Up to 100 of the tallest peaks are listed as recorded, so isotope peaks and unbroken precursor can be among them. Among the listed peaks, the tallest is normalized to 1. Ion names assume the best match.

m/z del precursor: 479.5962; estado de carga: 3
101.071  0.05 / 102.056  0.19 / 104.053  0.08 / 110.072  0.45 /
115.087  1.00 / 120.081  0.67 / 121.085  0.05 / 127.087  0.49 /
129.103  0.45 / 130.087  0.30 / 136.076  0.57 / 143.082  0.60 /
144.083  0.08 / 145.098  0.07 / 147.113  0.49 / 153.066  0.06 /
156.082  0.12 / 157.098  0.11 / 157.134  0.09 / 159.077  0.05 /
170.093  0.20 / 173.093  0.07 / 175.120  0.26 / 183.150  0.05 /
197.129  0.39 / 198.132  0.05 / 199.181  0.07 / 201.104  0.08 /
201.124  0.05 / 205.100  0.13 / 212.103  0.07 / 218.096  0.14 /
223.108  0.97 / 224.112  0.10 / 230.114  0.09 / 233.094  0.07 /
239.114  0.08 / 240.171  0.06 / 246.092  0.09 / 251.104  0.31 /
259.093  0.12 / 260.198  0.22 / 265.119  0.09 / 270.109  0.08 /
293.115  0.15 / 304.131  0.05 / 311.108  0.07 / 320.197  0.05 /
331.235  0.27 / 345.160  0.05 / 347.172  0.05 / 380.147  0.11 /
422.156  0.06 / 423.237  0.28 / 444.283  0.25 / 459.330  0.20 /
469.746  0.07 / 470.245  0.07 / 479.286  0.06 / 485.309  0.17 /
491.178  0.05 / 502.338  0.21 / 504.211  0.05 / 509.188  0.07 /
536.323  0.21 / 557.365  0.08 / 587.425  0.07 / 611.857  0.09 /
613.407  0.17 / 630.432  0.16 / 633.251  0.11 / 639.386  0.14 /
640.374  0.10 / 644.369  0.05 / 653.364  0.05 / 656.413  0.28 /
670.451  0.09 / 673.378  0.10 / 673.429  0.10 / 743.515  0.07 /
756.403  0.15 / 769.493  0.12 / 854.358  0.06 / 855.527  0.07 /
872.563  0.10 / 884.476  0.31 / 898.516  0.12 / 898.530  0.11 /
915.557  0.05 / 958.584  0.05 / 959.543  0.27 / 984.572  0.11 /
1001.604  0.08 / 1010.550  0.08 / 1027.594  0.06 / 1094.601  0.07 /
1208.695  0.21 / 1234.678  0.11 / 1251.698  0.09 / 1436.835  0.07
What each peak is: -
Sequence: unknown
Neutral mass: 1435.767 Da

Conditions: The sample analysed here came from Enterobacter cloacae. Digestion: trypsin. Mass spectrometer: Q Exactive Plus. Multiply charged fragments may be listed at their singly charged m/z, since the data were charge-deconvoluted.